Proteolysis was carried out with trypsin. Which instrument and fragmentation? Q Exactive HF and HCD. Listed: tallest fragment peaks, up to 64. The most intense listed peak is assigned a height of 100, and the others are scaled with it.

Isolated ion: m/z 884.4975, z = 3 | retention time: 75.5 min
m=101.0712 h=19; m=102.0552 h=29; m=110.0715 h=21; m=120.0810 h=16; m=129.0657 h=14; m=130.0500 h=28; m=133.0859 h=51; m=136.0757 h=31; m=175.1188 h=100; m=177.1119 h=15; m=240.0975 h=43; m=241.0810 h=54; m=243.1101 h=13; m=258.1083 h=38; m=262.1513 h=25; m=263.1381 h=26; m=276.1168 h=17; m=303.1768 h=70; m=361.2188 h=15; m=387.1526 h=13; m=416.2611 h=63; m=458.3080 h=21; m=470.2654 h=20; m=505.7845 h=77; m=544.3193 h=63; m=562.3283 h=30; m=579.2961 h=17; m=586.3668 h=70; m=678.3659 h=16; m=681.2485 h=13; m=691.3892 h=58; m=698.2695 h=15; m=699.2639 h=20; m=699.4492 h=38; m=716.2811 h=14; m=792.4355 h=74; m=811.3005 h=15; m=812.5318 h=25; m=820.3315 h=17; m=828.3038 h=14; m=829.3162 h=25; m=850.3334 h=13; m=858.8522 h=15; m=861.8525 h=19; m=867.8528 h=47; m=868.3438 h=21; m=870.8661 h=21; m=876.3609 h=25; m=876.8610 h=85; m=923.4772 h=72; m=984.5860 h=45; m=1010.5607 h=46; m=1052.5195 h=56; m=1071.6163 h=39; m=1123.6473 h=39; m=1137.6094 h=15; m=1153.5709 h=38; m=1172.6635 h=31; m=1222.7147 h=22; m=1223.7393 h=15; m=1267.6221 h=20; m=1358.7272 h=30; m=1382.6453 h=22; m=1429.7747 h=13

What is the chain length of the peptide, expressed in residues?
The peptide is 26 residues long.

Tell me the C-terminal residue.
R (arginine).

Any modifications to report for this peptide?
No, none to report.

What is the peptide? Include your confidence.
* TEQRPLTIALVAGETSGDILGAGLIR | 99%

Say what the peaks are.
{"175.1188": "y1", "505.7845": "b9²⁺", "586.3668": "y6", "1010.5607": "b9", "984.5860": "y10", "240.0975": "AGE-H2O internal", "1123.6473": "b10", "1071.6163": "y11", "258.1083": "AGE internal", "699.4492": "y7", "1172.6635": "y12", "562.3283": "b10²⁺", "1358.7272": "y14", "102.0552": "imm E", "812.5318": "y8", "1222.7147": "b11", "458.3080": "y4", "470.2654": "b8²⁺", "101.0712": "imm Q", "1429.7747": "y15"}

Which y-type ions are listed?
y1, y4, y6, y7, y8, y10, y11, y12, y14 and y15.